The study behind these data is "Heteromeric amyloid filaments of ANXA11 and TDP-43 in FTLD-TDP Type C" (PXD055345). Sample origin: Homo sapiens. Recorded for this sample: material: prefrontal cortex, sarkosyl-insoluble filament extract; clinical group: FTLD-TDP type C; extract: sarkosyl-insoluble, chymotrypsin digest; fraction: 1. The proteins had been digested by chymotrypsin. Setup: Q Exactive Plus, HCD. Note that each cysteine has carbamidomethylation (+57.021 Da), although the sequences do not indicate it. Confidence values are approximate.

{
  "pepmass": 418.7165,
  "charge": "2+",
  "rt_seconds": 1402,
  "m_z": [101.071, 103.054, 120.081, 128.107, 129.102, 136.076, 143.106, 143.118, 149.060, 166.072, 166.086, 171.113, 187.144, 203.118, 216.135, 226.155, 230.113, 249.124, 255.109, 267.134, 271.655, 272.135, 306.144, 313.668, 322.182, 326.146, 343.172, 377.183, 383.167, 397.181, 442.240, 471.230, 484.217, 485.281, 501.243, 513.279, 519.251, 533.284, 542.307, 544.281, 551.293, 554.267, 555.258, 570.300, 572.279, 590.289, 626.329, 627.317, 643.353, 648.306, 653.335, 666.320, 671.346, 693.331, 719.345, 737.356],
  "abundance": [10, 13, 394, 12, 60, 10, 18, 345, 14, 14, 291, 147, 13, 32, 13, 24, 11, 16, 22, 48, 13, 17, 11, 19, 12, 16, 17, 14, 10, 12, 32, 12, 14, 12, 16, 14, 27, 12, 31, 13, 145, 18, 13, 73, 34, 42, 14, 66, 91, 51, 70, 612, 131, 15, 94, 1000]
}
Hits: {"VADRAGTF": "99%"}
Mods: none
Explained intensity: 86%
Bonds covered: 7 of 7
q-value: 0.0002
Protein match: Isocitrate dehydrogenase [NADP], mitochondrial (IDH2, P48735)
Protein positions: 185-192
Taxon: Homo sapiens
Stretches of unproven order: none
What each peak is: {"y7": 737.356, "y6": 666.320, "Imm-F": 120.081, "a2": 143.118, "y1": 166.086, "b2": 171.113, "y5": 551.293, "b7": 671.346, "y7-H2O": 719.345, "a7": 643.353, "b6": 570.300, "b7-H2O": 653.335, "y6-H2O": 648.306, "y2": 267.134, "b4": 442.240, "a6": 542.307, "int(ADR)": 343.172, "int(DR)": 272.135, "y2-H2O": 249.124, "y4-H2O": 377.183, "b5": 513.279, "y5-H2O": 533.284, "a5": 485.281, "int(AGT)": 230.113, "y3-H2O": 306.144}